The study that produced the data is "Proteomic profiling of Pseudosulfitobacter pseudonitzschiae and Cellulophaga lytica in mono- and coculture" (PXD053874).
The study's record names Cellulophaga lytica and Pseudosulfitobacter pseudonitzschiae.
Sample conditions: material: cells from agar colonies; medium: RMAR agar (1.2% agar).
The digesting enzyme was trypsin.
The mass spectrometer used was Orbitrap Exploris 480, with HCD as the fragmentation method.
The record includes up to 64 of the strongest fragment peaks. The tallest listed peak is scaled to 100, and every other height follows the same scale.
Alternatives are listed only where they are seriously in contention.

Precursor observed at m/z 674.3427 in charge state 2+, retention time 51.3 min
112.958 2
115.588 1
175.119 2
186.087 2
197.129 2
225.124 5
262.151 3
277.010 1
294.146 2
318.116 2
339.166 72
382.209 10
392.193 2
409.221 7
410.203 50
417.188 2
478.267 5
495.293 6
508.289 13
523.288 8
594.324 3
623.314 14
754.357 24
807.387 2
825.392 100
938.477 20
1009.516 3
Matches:
1. [-17.0265]-QLNAIAMDVFSR - very strong
Mods: cyclisation to pyroglutamate on the N-terminus; Elemental formula: C59H94N16O18S; Calculated monoisotopic mass: 1346.6653 Da; Intensity explained: 96%; Bonds covered: 10 of 11; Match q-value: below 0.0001; Protein: ATP-dependent Clp protease proteolytic subunit (clpP, F0RD59); Residues: 43-54; Order not fixed by the main ion series: Q1-L2
Fragment matches: 175.119: y1 | 186.087: int NA | 197.129: a2 | 225.124: b2 | 262.151: y2 | 339.166: b3 | 382.209: a4 | 392.193: b4-H2O | 409.221: y3 | 410.203: b4 | 495.293: a5 | 508.289: y4 | 523.288: b5 | 594.324: b6 | 623.314: y5 | 754.357: y6 | 807.387: y7-H2O | 825.392: y7 | 938.477: y8 | 1009.516: y9